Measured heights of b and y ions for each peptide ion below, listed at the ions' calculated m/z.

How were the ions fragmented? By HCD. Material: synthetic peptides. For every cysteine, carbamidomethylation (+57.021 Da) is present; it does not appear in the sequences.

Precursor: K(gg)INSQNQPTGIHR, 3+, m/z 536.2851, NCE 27
(680.384 100) = y6
(340.696 22) = y6(2+)
(685.363 15) = b5
(400.206 14) = b6(2+)
(583.331 12) = y5
(482.283 11) = y4
(799.406 11) = b6
(927.464 10) = b7
(356.229 8) = b2
(464.236 8) = b7(2+)
(626.313 8) = y11(2+)
(470.272 6) = b3
(175.119 5) = y1
(312.178 5) = y2
(343.185 5) = b5(2+)
(808.442 4) = y7
(557.304 3) = b4
(279.156 2) = b4(2+)
(922.485 2) = y8

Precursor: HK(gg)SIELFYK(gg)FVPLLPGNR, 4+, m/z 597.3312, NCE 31
(443.236 100) = y4
(222.122 29) = y4(2+)
(766.457 20) = y7
(915.999 18) = b13(2+)
(556.320 14) = y5
(810.930 14) = b11(2+)
(822.447 11) = b6
(346.183 9) = y3
(383.732 9) = y7(2+)
(969.515 9) = b7
(1132.579 8) = b8
(709.363 7) = b5
(380.204 5) = b2
(669.404 5) = y6
(687.862 4) = b9(2+)
(761.396 4) = b10(2+)
(175.119 3) = y1
(411.727 3) = b6(2+)
(485.261 3) = b7(2+)
(859.457 3) = b12(2+)
(278.664 2) = y5(2+)
(540.956 2) = b11(3+)
(566.793 2) = b8(2+)
(580.320 2) = b4
(972.541 2) = b14(2+)
(573.307 1) = b12(3+)
(782.935 1) = y12(2+)
(865.525 1) = y8
(1012.594 1) = y9
(1374.716 1) = b9

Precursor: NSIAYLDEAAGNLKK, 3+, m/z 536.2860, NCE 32
(646.846 100) = y12(2+)
(945.500 84) = y9
(202.082 71) = b2
(630.393 67) = y6
(611.327 66) = y11(2+)
(529.796 54) = y10(2+)
(701.430 53) = y7
(559.356 48) = y5
(1058.584 40) = y10
(315.166 37) = b3
(830.473 34) = y8
(147.113 26) = y1
(473.254 22) = y9(2+)
(703.388 21) = y13(2+)
(275.208 19) = y2
(315.700 11) = y6(2+)
(351.219 11) = y7(2+)
(386.203 11) = b4
(1221.647 11) = y11
(746.904 10) = y14(2+)
(388.292 8) = y3
(415.740 7) = y8(2+)
(1292.684 7) = y12
(502.335 6) = y4
(549.267 3) = b5
(777.378 3) = b7
(280.182 2) = y5(2+)
(662.351 1) = b6

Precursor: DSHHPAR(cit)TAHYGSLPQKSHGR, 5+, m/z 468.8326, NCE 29
(456.231 100) = y4
(405.222 58) = y7(2+)
(615.323 34) = y11(2+)
(584.326 32) = y5
(533.791 31) = y10(2+)
(477.184 30) = b4
(369.199 26) = y3
(809.438 24) = y7
(340.125 20) = b3
(513.599 14) = y14(3+)
(228.619 12) = y4(2+)
(232.140 10) = y2
(709.813 10) = b13(2+)
(712.385 9) = y6
(292.667 7) = y5(2+)
(769.895 7) = y14(2+)
(175.119 6) = y1
(185.103 6) = y3(2+)
(239.096 6) = b4(2+)
(410.551 6) = y11(3+)
(473.545 6) = b13(3+)
(683.852 6) = y12(2+)
(766.355 6) = b14(2+)
(203.066 5) = b2
(461.764 5) = y8(2+)
(556.255 5) = b10(2+)
(323.141 3) = b6(2+)
(337.189 3) = y9(3+)
(621.991 3) = y17(3+)
(270.484 2) = y7(3+)
(287.622 2) = b5(2+)
(371.172 2) = b10(3+)
(505.281 2) = y9(2+)
(719.371 2) = y13(2+)
(974.444 2) = b9

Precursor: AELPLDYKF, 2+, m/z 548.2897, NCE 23
(782.408 100) = y6
(201.087 72) = b2
(448.250 45) = y7(2+)
(314.171 39) = b3
(391.708 25) = y6(2+)
(895.492 25) = y7
(457.245 6) = y3
(166.086 5) = y1
(294.181 5) = y2
(572.271 4) = y4
(802.398 4) = b7
(685.356 3) = y5
(639.335 2) = b6
(411.224 1) = b4
(512.771 1) = y8(2+)
(524.308 1) = b5
(930.493 1) = b8

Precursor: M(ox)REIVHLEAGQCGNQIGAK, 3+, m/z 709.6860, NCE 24
(512.766 100) = b8(2+)
(548.284 77) = b9(2+)
(391.703 46) = b6(2+)
(448.245 46) = b7(2+)
(1103.526 42) = y11
(640.824 41) = b11(2+)
(1032.489 41) = y10
(576.795 34) = b10(2+)
(847.409 32) = y8
(275.171 29) = y3
(926.943 28) = b16(2+)
(673.330 25) = y13(2+)
(720.840 24) = b12(2+)
(1232.569 24) = y12
(687.378 23) = y7
(782.398 21) = b6
(870.401 20) = b15(2+)
(990.973 16) = b18(2+)
(741.860 15) = y14(2+)
(645.339 14) = b5
(147.113 9) = y1
(388.255 9) = y4
(806.372 9) = b14(2+)
(975.468 8) = y9
(955.454 6) = b17(2+)
(1345.653 6) = y13
(552.267 4) = y11(2+)
(218.150 3) = y2
(488.237 3) = y9(2+)
(616.788 3) = y12(2+)
(749.350 3) = b13(2+)
(1024.524 3) = b8
(895.482 2) = b7

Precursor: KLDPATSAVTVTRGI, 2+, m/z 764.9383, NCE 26
(357.213 100) = b3
(1172.663 93) = y12
(1287.690 20) = y13
(903.526 17) = y9
(586.835 16) = y12(2+)
(646.388 14) = y6
(1004.573 12) = y10
(745.457 11) = y7
(242.186 10) = b2
(816.494 10) = y8
(644.349 8) = y13(2+)
(670.880 8) = b13(2+)
(626.351 6) = b6
(446.272 5) = y4
(525.303 5) = b5
(1075.611 5) = y11
(545.341 4) = y5
(784.420 4) = b8
(883.488 4) = b9
(1400.774 4) = y14
(713.383 3) = b7
(345.224 2) = y3
(984.536 2) = b10
(1083.604 2) = b11
(492.772 1) = b10(2+)
(699.391 1) = b14(2+)

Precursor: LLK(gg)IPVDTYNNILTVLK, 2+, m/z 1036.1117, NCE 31
(469.313 100) = b3
(1489.826 96) = y13
(582.397 67) = b4
(1602.910 10) = y14
(745.417 8) = y13(2+)
(1293.705 8) = y11
(460.313 6) = y4
(573.397 6) = y5
(227.175 5) = b2
(1178.678 5) = y10
(801.959 4) = y14(2+)
(914.567 4) = y8
(1077.630 4) = y9
(260.197 3) = y2
(778.519 3) = b6
(1392.773 3) = y12
(147.113 2) = y1
(359.265 2) = y3
(686.481 2) = y6
(800.524 2) = y7
(979.570 2) = y16(2+)
(923.028 1) = y15(2+)

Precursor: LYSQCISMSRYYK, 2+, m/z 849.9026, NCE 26
(711.829 100) = y11(2+)
(934.445 63) = y7
(1207.560 37) = y9
(793.361 33) = y12(2+)
(1422.650 26) = y11
(277.155 24) = b2
(1047.529 23) = y8
(668.313 19) = y10(2+)
(716.373 18) = y5
(310.176 14) = y2
(847.413 14) = y6
(147.113 11) = y1
(652.276 11) = b5
(695.318 11) = b11(2+)
(629.341 6) = y4
(364.187 4) = b3
(473.239 4) = y3
(492.245 4) = b4
(776.850 4) = b12(2+)
(1552.692 4) = b12

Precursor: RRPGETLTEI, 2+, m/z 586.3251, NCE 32
(520.778 100) = b9(2+)
(456.257 27) = b8(2+)
(298.667 19) = b5(2+)
(859.441 17) = y8
(313.210 16) = b2
(132.102 9) = y1
(405.733 9) = b7(2+)
(349.191 8) = b6(2+)
(596.326 6) = b5
(261.145 5) = y2
(362.192 5) = y3
(1015.542 5) = y9
(508.275 3) = y9(2+)

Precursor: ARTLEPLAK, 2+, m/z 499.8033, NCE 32
(571.320 100) = b5
(781.457 66) = b7
(218.150 55) = y2
(852.494 52) = b8
(147.113 47) = y1
(334.690 43) = b6(2+)
(428.287 32) = y4
(668.373 12) = b6
(442.277 10) = b4
(286.164 8) = b5(2+)
(771.461 7) = y7
(228.146 4) = b2
(391.232 4) = b7(2+)
(426.751 4) = b8(2+)
(331.234 3) = y3
(329.193 2) = b3
(670.413 2) = y6
(557.329 1) = y5

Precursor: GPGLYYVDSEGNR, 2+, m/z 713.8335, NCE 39
(212.103 100) = b3
(562.258 90) = y5
(939.417 65) = y8
(155.081 63) = b2
(1102.480 59) = y9
(346.183 36) = y3
(776.353 33) = y7
(677.285 28) = y6
(175.119 23) = y1
(1272.585 15) = y11
(325.187 11) = b4
(475.226 6) = y4
(1215.564 6) = y10
(488.250 4) = b5

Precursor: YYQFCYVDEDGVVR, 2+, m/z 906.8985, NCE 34
(430.277 100) = y4
(1358.604 77) = y11
(1211.536 74) = y10
(1051.505 67) = y9
(789.374 61) = y7
(888.442 57) = y8
(674.347 56) = y6
(455.193 37) = b3
(327.134 36) = b2
(175.119 26) = y1
(545.304 20) = y5
(1486.663 14) = y12
(274.187 10) = y2
(602.261 6) = b4
(373.256 2) = y3
(606.272 2) = y10(2+)
(1649.726 1) = y13